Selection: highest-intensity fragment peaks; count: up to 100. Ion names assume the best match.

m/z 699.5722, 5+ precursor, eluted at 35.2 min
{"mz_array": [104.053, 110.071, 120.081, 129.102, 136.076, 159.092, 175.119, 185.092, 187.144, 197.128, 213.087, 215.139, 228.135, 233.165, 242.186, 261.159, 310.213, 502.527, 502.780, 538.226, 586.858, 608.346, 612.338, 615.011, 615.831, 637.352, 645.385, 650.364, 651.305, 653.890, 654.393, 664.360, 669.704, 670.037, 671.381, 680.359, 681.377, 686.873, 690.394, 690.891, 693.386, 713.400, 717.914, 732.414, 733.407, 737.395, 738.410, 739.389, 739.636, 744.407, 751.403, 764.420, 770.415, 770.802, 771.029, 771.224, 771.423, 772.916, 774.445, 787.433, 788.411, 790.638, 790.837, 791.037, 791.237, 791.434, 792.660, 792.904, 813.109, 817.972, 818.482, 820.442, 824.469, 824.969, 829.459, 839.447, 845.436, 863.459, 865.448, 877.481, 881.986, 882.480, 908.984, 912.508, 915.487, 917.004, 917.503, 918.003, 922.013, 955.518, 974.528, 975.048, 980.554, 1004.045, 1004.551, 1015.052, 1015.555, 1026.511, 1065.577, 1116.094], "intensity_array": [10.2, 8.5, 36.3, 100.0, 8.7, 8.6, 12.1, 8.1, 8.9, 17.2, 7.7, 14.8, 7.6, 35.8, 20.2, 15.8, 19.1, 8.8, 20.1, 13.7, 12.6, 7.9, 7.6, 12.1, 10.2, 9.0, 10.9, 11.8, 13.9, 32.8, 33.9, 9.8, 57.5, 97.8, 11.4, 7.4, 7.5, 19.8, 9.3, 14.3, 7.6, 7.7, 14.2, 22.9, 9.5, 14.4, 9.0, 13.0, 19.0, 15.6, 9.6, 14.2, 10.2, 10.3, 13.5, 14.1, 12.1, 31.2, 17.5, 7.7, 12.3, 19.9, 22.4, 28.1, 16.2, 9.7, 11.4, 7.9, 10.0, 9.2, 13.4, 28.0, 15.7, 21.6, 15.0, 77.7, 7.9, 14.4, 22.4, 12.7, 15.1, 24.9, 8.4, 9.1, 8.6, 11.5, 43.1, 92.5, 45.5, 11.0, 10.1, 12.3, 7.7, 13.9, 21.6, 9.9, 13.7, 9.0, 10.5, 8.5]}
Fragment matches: 104.053 -> imm(M); 120.081 -> imm(F); 129.102 -> y1-H2O; 136.076 -> imm(Y); 159.092 -> imm(W); 187.144 -> a2; 197.128 -> b2-H2O; 215.139 -> b2; 310.213 -> b3-H2O; 538.226 -> internal-PDPNN; 615.011 -> y17^3; 637.352 -> b6; 732.414 -> y7; 738.410 -> y14-NH3^2; 744.407 -> y20^3; 751.403 -> b7; 820.442 -> y22^3; 824.969 -> y15^2; 839.447 -> y23^3; 863.459 -> y8; 865.448 -> b8; 922.013 -> y17^2; 1015.052 -> y18^2; 1015.555 -> y18^2+i; 1026.511 -> y9; 1065.577 -> b19^2; 1116.094 -> y20^2
Sequences that fit:
#1 ITIPDPNNIGPMTTWPPRKPGAIYMGGFRAPK (0.90)
Formula: C160H249N43O41S2; Theoretical neutral mass: 3492.8163 Da; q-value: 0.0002; Neutral mass: 3492.825 Da

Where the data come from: Organism: Akkermansia muciniphila ATCC BAA-835. Digest: trypsin. Spectra were recorded on Orbitrap Exploris 480 using HCD fragmentation.